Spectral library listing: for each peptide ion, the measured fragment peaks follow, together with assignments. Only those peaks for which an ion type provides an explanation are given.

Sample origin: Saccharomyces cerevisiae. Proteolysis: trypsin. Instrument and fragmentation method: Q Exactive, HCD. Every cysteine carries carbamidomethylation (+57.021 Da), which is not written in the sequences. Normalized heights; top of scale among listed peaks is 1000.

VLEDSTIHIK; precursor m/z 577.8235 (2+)
84.045=30 "immonium E-H2O"
84.081=147 "immonium K-NH3"
86.097=637 "immonium L/I"
102.055=53 "immonium E"
110.071=114 "immonium H"
129.102=149 "y1-H2O"
130.086=72 "y1-NH3"
147.112=127 "y1"
185.164=1000 "a2"
187.144=26 "int. TI-CO"
213.159=373 "b2"
215.138=109 "int. TI"
242.187=16 "y2-H2O"
243.133=30 "int. LE"
251.149=76 "int. IH"
260.196=59 "y2"
397.257=114 "y3"
462.744=14 "y8-H2O^2+"
528.288=16 "y9^2+"
698.412=60 "y6"
813.446=115 "y7"
942.491=189 "y8"
1055.571=24 "y9"
Conf.: very strong, 99%

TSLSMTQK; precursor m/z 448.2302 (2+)
74.061=329 "a1"
84.045=102 "immonium Q-NH3"
84.081=415 "immonium K-NH3"
86.097=1000 "immonium L/I"
101.071=33 "immonium Q"
101.108=25 "immonium K"
104.053=36 "immonium M"
129.102=695 "y1-H2O"
130.086=149 "y1-NH3"
147.113=311 "y1"
161.092=302 "a2"
171.076=111 "b2-H2O"
189.086=197 "b2"
257.162=35 "y2-H2O"
258.143=58 "y2-NH3"
275.170=30 "y2"
284.161=77 "b3-H2O"
376.221=88 "y3"
507.256=74 "y4"
594.286=182 "y5"
707.365=107 "y6"
Conf.: very strong, 99%

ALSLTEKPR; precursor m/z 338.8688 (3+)
74.061=62 "immonium T"
84.045=23 "immonium E-H2O"
84.081=43 "immonium K-NH3"
86.097=1000 "immonium L/I"
102.055=16 "immonium E"
112.087=17 "immonium R-NH3"
157.133=545 "a2"
158.092=18 "y1-NH3"
173.128=632 "int. LS-CO"
175.119=80 "y1"
183.112=13 "int. LS-H2O"
185.128=108 "b2"
187.144=194 "int. LT-CO"
201.123=187 "int. LS"
203.101=22 "int. TE-CO"
215.138=60 "int. LT"
231.097=24 "int. TE"
255.145=20 "y2-NH3"
272.171=114 "y2"
284.161=16 "int. SLT-H2O"
302.169=20 "int. SLT"
306.676=38 "y5-H2O^2+"
315.681=191 "y5^2+"
400.265=140 "y3"
406.733=74 "y7-H2O^2+"
415.739=152 "y7^2+"
463.271=20 "y8-H2O^2+"
472.282=23 "y8^2+"
511.296=14 "y4-H2O"
529.308=129 "y4"
612.343=17 "y5-H2O"
613.333=22 "y5-NH3"
630.355=416 "y5"
830.466=27 "y7"
Conf.: very strong, 99%

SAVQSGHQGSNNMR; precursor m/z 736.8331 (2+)
110.071=250 "immonium H"
131.082=145 "a2"
159.076=246 "b2"
175.119=176 "y1"
228.134=227 "int. VQ"
258.144=188 "b3"
386.202=178 "b4"
599.260=239 "y11-H2O^2+"
649.297=203 "b7-H2O"
678.294=681 "y6"
789.328=234 "y7-NH3"
806.351=1000 "y7"
1000.429=239 "y9"
1087.469=335 "y10"
Conf.: very strong, 99%

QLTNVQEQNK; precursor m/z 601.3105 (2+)
84.045=293 "immonium E-H2O"
84.081=616 "immonium K-NH3"
86.097=1000 "immonium L/I"
101.071=154 "a1"
102.056=101 "immonium E"
129.101=832 "y1-H2O"
130.085=221 "y1-NH3"
147.112=418 "y1"
198.087=129 "int. TN-H2O"
214.156=909 "a2"
216.098=307 "int. TN"
224.138=444 "b2-H2O"
225.122=128 "b2-NH3"
228.135=280 "int. VQ"
242.151=335 "b2"
258.107=216 "int. QE"
261.154=443 "y2"
315.162=106 "int. TNV"
325.187=107 "b3-H2O"
326.174=225 "b3-NH3"
372.191=75 "y3-NH3"
389.209=150 "y3"
439.226=100 "b4-H2O"
440.214=253 "b4-NH3"
500.242=265 "y4-H2O"
518.258=404 "y4"
538.293=142 "b5-H2O"
539.290=296 "b5-NH3"
592.308=534 "parent-H2O^2+"
629.293=442 "y5-NH3"
646.310=566 "y5"
666.356=105 "b6-H2O"
745.380=299 "y6"
859.417=277 "y7"
960.482=539 "y8"
Conf.: very strong, 99%